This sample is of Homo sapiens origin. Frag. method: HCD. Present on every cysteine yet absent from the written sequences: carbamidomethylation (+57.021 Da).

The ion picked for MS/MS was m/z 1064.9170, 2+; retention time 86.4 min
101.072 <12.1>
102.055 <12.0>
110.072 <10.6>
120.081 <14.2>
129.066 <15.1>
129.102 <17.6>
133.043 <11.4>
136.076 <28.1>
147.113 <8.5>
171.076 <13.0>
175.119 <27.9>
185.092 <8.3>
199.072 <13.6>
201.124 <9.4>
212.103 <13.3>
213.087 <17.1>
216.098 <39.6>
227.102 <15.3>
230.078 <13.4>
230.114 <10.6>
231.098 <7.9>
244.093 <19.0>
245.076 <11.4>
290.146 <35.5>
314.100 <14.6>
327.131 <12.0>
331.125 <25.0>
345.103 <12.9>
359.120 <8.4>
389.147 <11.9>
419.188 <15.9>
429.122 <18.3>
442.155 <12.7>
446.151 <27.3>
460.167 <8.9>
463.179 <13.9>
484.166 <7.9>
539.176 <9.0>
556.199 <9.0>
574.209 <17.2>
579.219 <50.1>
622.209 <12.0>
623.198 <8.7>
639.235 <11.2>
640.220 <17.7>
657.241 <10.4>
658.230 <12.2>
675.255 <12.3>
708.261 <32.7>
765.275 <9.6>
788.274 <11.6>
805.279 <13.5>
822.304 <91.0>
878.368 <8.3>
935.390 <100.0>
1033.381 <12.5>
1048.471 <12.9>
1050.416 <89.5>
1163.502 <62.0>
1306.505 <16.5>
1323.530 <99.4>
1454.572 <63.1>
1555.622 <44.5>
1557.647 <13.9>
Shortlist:
#1 TNDDQTMCLDINECERD (prob. 0.99)
Calculated mass: 2127.8143 Da
Matched intensity: 74%
Bonds covered: 14 of 16
Protein's organism: Homo sapiens
Order not shown by the fragments: T1-N2, R16-D17
Peak assignments:
290.146: y2
419.188: y3
579.219: y4
708.261: y5
822.304: y6
935.390: y7
1050.416: y8
1163.502: y9
1323.530: y10
1454.572: y11
1555.622: y12
216.098: b2
331.125: b3
446.151: b4
574.209: b5
675.255: b6
805.279: y6-NH3
1033.381: y8-NH3
1306.505: y10-NH3
199.072: b2-NH3
314.100: b3-NH3
429.122: b4-NH3
556.199: b5-H2O
657.241: b6-H2O
658.230: b6-NH3
212.103: int. QT-H2O
230.078: int. ND
230.114: int. QT
244.093: int. DQ
345.103: int. NDD
359.120: int. DDQ
389.147: int. CLD
460.167: int. DDQT
101.072: immonium Q
102.055: immonium E
133.043: immonium C(cam)